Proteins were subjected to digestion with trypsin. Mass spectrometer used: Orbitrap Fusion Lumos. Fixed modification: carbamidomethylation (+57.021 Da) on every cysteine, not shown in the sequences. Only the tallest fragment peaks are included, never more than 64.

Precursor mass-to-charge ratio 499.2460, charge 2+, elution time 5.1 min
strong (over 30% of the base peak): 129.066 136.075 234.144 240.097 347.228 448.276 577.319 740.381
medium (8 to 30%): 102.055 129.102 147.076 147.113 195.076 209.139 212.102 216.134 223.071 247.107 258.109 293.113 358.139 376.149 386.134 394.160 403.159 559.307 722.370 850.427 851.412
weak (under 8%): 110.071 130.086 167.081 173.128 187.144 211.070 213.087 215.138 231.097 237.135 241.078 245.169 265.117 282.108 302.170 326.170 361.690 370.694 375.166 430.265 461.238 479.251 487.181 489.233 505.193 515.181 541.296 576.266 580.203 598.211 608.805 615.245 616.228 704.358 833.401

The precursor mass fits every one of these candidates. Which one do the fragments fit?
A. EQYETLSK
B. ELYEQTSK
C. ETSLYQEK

A
The number of matched b and y ions is 8 for A, 2 for B and 2 for C.

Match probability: 99%
What each peak is:
102.055 → a1+
129.102 → y1-H2O+
130.086 → y1-NH3+
136.075 → imm. Y
147.113 → y1+
187.144 → int(TL-CO)
213.087 → int(ET-H2O)
215.138 → int(TL)
216.134 → y2-H2O+
231.097 → int(ET)
234.144 → y2+
240.097 → b2-H2O+
241.078 → b2-NH3+
258.109 → b2+
265.117 → int(YE-CO)
293.113 → int(YE)
302.170 → int(TLS)
347.228 → y3+
361.690 → y6-H2O++
370.694 → y6++
376.149 → int(YET-H2O)
394.160 → int(YET)
403.159 → b3-H2O+
430.265 → y4-H2O+
448.276 → y4+
559.307 → y5-H2O+
577.319 → y5+
722.370 → y6-H2O+
740.381 → y6+
850.427 → y7-H2O+
851.412 → y7-NH3+